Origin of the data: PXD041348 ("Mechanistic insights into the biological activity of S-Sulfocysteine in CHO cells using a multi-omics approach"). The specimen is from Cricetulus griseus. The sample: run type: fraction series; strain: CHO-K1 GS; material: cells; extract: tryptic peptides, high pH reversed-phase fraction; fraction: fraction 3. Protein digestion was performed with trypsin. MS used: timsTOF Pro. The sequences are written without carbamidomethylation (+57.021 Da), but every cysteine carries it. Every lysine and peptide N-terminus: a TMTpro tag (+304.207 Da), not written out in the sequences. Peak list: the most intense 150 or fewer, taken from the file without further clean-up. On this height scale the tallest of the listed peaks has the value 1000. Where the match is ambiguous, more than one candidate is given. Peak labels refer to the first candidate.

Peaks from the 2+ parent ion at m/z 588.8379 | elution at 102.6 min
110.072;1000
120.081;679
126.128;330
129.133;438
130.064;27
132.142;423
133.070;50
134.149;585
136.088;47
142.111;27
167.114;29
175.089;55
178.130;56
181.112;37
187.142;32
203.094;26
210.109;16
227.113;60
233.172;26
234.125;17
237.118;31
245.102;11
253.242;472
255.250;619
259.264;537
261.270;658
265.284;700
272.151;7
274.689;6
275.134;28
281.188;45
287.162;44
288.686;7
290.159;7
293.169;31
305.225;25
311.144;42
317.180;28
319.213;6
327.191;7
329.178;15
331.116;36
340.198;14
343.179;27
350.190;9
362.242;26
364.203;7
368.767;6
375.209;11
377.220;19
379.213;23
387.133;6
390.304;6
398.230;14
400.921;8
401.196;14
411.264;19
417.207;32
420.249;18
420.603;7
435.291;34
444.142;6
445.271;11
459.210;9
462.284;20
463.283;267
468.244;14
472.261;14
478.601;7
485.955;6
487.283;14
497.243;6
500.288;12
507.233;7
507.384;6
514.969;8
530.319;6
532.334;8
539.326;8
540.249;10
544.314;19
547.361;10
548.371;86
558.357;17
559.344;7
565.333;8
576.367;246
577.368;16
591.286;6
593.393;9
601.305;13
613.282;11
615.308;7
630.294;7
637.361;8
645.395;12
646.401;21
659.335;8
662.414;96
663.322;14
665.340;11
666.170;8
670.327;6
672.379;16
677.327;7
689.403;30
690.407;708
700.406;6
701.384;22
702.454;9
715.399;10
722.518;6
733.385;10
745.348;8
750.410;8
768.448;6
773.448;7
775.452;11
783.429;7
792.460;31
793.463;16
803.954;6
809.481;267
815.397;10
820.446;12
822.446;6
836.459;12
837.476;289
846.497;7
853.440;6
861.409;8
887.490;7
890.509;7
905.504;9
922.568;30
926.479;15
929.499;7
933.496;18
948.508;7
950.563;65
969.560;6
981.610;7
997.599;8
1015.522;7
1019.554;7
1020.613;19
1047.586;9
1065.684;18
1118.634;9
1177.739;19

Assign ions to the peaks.
Imm-H: 110.07
Imm-F: 120.08
reporter: 126.13
reporter: 129.13
reporter: 132.14
reporter: 134.15
y2: 227.11
y3: 340.20
a2: 435.29
b2-18: 445.27
b2: 463.28
b7^2: 544.31
a3: 548.37
b3-18: 558.36
b3: 576.37
b3 isotope: 577.37
y5: 601.31
a4: 662.41
b4: 690.41
a5: 809.48
b5-17: 820.45
b5: 837.48
a6: 922.57
b6: 950.56

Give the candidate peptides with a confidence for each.
GTINFLHA
Confidence in the match: 0.99

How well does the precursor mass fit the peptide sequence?
-0.9 ppm, based on a calculated m/z of 588.8385.

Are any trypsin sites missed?
Zero.

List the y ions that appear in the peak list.
y2, y3 and y5.

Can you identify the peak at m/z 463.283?
That's b2 at m/z 463.283, in other words the first 2 residues (GT), charge 1+.